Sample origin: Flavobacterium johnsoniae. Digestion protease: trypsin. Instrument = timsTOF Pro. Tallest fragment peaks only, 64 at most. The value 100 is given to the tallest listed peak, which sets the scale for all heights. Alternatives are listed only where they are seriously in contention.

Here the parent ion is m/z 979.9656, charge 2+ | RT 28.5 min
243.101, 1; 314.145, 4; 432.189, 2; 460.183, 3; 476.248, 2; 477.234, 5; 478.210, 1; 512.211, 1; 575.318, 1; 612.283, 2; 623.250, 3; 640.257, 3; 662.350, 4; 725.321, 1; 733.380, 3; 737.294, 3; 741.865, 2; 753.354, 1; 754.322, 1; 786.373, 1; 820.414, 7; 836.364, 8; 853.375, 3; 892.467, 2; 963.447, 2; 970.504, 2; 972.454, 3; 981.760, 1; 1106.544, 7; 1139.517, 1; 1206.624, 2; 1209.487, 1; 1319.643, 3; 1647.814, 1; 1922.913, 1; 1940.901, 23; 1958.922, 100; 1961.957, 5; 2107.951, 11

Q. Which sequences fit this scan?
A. QNAYYNVQSASASVTEAR
Confidence in the match: 0.99

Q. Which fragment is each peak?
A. 314.145 is b3, 460.183 is b4-NH3, 476.248 is y4, 512.211 is internal NAYY, 575.318 is y5, 623.250 is b5-NH3, 662.350 is y6, 733.380 is y7, 737.294 is b6-NH3, 741.865 is y14++, 754.322 is b6, 820.414 is y8, 836.364 is b7-NH3, 853.375 is b7, 963.447 is b8-H2O, 1106.544 is y11, 1139.517 is b10, 1319.643 is y13, 1958.922 is precursor